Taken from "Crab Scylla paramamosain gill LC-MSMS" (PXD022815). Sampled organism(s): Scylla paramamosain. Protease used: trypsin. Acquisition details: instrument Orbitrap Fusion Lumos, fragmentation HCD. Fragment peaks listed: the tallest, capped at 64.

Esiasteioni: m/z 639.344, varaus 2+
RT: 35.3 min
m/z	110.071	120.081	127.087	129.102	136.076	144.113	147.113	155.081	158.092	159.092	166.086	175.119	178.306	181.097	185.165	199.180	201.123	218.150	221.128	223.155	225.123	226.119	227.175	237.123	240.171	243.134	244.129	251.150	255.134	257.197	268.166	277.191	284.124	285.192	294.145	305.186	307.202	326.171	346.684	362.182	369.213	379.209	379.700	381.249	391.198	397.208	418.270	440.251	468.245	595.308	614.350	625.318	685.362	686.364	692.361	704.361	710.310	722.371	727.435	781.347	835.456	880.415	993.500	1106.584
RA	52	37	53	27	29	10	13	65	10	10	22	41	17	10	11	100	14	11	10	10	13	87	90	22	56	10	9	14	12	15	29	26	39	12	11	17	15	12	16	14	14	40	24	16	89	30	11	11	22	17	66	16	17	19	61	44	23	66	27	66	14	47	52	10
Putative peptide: K[Carbamyl]LLVASEDFGR
Posterior probability: 0.50
Runners-up: [Carbamyl]-KLLVASEDFGR [0.35]
The doubt is over which residue is modified.
Observed mass: 1276.673 Da
Matched peaks for the first candidate: y7 781.347 | y9 993.500 | y8 880.415 | y1 175.119 | y3 379.209 | immonium F 120.081 | b2-NH3 268.166 | y6 710.310 | b3-NH3 381.249 | a2 257.197 | y3-NH3 362.182 | b2 285.192 | y10 1106.584 | y1-NH3 158.092 | a1 144.113